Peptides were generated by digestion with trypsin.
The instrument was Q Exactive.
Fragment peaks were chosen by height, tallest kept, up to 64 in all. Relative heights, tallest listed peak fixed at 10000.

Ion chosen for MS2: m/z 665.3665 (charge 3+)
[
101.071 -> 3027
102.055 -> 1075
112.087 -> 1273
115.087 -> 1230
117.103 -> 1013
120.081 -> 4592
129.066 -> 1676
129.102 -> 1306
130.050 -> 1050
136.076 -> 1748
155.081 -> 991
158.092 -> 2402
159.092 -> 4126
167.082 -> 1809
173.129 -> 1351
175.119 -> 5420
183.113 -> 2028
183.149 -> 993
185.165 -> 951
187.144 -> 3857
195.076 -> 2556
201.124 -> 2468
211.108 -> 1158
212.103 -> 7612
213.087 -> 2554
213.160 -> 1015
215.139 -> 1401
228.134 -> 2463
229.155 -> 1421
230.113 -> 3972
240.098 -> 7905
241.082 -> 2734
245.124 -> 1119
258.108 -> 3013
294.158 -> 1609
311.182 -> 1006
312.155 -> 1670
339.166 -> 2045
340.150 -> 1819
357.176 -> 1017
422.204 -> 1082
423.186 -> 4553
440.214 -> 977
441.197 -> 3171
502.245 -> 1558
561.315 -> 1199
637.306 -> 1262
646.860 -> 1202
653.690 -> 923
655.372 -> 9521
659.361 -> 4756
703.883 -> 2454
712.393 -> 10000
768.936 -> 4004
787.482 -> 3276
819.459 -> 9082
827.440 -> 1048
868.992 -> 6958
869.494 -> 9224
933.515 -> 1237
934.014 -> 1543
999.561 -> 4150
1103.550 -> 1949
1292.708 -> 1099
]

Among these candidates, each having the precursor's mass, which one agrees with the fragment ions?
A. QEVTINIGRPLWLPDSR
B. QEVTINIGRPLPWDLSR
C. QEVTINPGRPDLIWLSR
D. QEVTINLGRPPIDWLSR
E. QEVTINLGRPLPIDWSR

It is C, QEVTINPGRPDLIWLSR.

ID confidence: confident, 99%
Matched peaks:
y12^2 712.393
y11^2 655.372
y15^2 iso1 869.494
y14^2 819.459
b2-18 240.098
int(NP) 212.103
y15^2 868.992
y1 175.119
precursor-18^3 659.361
y8 999.561
immonium W 159.092
y13^2 768.936
a2 230.113
int(TI-28) 187.144
y6 787.482
b4-17 441.197
a1 101.071
b2 258.108
b2-17 241.082
int(PD) 213.087
int(VT) 201.124
int(IN) 228.134
y12-17^2 703.883
y1-17 158.092
b3-18 339.166
int(VT-18) 183.113
b3-17 340.150
y16^2 iso1 934.014
int(TI) 215.139
int(VT-28) 173.129
immonium R-17 112.087
y16^2 933.515
y11-17^2 646.860
y4 561.315
y2-17 245.124
y11-17 1292.708
immonium E 102.055
b3 357.176
int(PGR) 311.182
int(PG) 155.081
b4-18 440.214